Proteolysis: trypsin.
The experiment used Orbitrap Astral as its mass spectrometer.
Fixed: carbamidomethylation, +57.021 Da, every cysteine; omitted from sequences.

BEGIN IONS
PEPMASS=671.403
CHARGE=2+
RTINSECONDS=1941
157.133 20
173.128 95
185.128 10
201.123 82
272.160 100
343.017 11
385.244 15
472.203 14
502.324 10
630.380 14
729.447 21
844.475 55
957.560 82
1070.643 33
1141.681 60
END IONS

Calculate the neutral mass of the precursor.
1340.791 Da, where the mass equals 2 times (m/z − 1.00728).

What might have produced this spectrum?
SIAILN(+0.98)VQEILK - almost certain, 99%

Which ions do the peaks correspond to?
502.32 (y4), 630.38 (y5 +Q), 729.45 (y6 +V), 844.48 (y7 +N(+0.98)), 957.56 (y8 +L), 1070.64 (y9 +I), 1141.68 (y10 +A), 201.12 (b2 +SI), 272.16 (b3 +A), 385.24 (b4 +I), 173.13 (a2), 157.13 (IA-CO internal), 185.13 (IA internal), 472.20 (N(+0.98)VQE internal)

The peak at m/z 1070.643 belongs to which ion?
m/z 1070.643 is labelled y9, which refers to the last 9 residues (ILNVQEILK), charge 1+.

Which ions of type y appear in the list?
y4, y5, y6, y7, y8, y9 and y10.

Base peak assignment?
m/z 272.160, ion b3, the first 3 residues (SIA), charge 1+.

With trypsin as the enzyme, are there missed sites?
Missed cleavages: none.